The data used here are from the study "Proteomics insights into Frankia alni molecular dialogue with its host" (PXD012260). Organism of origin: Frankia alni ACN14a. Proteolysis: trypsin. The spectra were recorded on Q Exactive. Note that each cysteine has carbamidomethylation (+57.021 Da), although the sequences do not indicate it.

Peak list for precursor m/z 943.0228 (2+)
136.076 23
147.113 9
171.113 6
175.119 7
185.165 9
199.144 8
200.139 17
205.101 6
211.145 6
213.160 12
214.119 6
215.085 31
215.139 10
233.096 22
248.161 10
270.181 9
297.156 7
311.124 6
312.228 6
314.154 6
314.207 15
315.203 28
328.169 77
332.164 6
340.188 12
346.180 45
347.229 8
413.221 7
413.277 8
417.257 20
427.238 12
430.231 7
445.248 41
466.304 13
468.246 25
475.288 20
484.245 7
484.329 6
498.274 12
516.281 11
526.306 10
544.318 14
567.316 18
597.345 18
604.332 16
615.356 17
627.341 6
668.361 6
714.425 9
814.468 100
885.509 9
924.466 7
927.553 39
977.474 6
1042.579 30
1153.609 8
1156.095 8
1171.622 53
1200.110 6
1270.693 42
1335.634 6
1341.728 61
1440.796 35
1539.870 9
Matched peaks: [(147.113, "y1"), (171.113, "int. VA"), (185.165, "int. IV-CO"), (199.144, "int. VV"), (205.101, "a2"), (211.145, "int. LP"), (213.160, "int. IV"), (215.085, "b2-H2O"), (215.139, "int. TI"), (233.096, "b2"), (248.161, "y2"), (270.181, "int. VVA"), (312.228, "int. IVV"), (314.207, "int. TIV"), (328.169, "b3-H2O"), (340.188, "int. PLE"), (346.180, "b3"), (347.229, "y3"), (413.277, "int. TIVV"), (417.257, "a4"), (427.238, "b4-H2O"), (445.248, "b4"), (468.246, "int. PLEQ"), (475.288, "y4"), (526.306, "b5-H2O"), (544.318, "b5"), (567.316, "int. PLEQV"), (597.345, "b6-H2O"), (604.332, "y5"), (615.356, "b6"), (627.341, "y11-NH3^2+"), (668.361, "int. PLEQVT"), (714.425, "b7"), (814.468, "y7"), (927.553, "y8"), (1042.579, "y9"), (1153.609, "y10-H2O"), (1171.622, "y10"), (1270.693, "y11"), (1341.728, "y12"), (1440.796, "y13"), (1539.870, "y14")]
Rank 1: MTIVVAVEDLPLEQVTK
Probability: 99%
PTMs: none
Molecular formula: C84H145N19O27S
Precursor mass error: +1.7 ppm
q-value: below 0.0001
Taxon: Frankia alni
Neutral mass: 1884.031 Da